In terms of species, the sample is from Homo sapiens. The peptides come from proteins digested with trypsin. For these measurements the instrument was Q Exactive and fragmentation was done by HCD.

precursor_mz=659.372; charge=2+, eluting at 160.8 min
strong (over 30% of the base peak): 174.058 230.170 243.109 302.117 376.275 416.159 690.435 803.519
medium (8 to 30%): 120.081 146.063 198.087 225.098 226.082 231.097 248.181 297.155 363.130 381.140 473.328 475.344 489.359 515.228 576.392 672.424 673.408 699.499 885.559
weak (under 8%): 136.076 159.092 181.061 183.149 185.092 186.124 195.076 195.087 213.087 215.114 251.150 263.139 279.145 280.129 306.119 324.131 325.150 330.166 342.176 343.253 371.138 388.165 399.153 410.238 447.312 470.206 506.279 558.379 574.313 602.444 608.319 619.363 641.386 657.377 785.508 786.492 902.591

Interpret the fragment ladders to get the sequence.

For the precursor at m/z 659.372 in charge state 2+, the neutral mass is 1316.729 Da.

For the y series, read from the C-terminus and start from water plus a proton (19.018):
y1 376.275: +357.257 = K(+229.16)
y2 475.344: +99.069 = V
y3 576.392: +101.048 = T
y4 690.435: +114.043 = N
y5 803.519: +113.084 = L/I
y6 902.591: +99.072 = V
Delta mass, final y ion to intact peptide (MH+): 415.15 = a stretch of undetermined residues

b ladder (N-terminus first), start = proton (1.007):
b1 174.058: +173.051 = M with the terminal +42.01
b2 302.117: +128.059 = Q
b3 416.159: +114.042 = N
b4 515.228: +99.069 = V

For the matched peptide, [Acetyl]-MQNVINTVK[TMT6plex], the calculated mass is 1316.733 Da. The masses do not tell L from I, so that choice is not read from the ladders.

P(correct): 0.99
Annotated peaks:
376.275  y1
475.344  y2
576.392  y3
690.435  y4
803.519  y5
902.591  y6
174.058  b1
302.117  b2
416.159  b3
515.228  b4
558.379  y3-H2O
672.424  y4-H2O
673.408  y4-NH3
785.508  y5-H2O
786.492  y5-NH3
885.559  y6-NH3
146.063  a1
388.165  a3
215.114  int. QN-CO
243.109  int. QN
342.176  int. QNV
230.170  tag ion